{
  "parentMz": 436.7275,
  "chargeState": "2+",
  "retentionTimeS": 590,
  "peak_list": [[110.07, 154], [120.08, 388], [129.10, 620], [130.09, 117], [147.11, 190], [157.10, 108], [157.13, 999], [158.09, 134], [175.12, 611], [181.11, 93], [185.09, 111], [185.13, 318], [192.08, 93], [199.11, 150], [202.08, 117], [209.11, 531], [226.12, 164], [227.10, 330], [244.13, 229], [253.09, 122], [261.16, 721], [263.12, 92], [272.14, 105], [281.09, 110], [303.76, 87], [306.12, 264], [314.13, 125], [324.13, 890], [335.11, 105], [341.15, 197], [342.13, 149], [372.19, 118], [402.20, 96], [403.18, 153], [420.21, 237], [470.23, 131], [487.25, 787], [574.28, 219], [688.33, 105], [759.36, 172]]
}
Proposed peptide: LANSPENK, confident, 99%
PTMs: none
Theoretical neutral mass: 871.4399 Da
Error: +0.6 ppm
Explained intensity: 48%
Species: Drosophila melanogaster
Neutral mass: 871.440 Da
Order not fixed by the main ion series: P5-E6
What each peak is: 129.10 (y1-H2O); 130.09 (y1-NH3); 147.11 (y1); 157.13 (a2); 185.13 (b2); 244.13 (y4 2+); 261.16 (y2); 314.13 (internal-SPE); 341.15 (internal-PEN); 372.19 (y3-H2O); 470.23 (y4-NH3); 487.25 (y4); 574.28 (y5); 688.33 (y6); 759.36 (y7)

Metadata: The sample is from Drosophila melanogaster. Experimental condition: extract: affinity pull-down. Enzyme: trypsin. Fragmentation: HCD; instrument: Q Exactive.